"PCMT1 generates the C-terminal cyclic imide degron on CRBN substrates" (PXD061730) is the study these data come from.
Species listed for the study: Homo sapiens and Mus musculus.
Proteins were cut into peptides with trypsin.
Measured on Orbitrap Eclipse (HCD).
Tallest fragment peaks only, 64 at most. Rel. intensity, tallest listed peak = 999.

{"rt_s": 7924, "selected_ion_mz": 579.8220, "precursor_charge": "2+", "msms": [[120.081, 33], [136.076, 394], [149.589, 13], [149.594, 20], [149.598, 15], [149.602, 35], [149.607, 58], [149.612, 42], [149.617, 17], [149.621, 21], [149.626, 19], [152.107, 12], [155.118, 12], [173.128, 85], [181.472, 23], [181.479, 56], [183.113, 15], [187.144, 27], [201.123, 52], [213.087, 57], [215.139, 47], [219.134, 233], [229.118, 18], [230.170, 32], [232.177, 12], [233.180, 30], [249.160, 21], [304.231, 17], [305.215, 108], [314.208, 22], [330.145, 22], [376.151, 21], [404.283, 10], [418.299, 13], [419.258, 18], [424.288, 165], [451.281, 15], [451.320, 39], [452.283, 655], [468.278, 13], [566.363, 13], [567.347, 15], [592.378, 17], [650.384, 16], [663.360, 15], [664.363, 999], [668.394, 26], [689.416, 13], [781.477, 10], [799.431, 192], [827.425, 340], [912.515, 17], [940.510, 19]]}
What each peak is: imm. F (120.081) | imm. Y (136.076) | LT-CO internal (187.144) | y2-H2O (201.123) | PD internal (213.087) | LT internal (215.139) | y2 (219.134) | whole tag (305.215) | y3-H2O (314.208) | PDY internal (376.151) | a1 (424.288) | b1 (452.283) | b3 (664.363) | a4 (799.431) | b4 (827.425) | a5 (912.515) | b5 (940.510)
Peptide call: [TMTpro]-FPDYLTV
Match confidence: favoured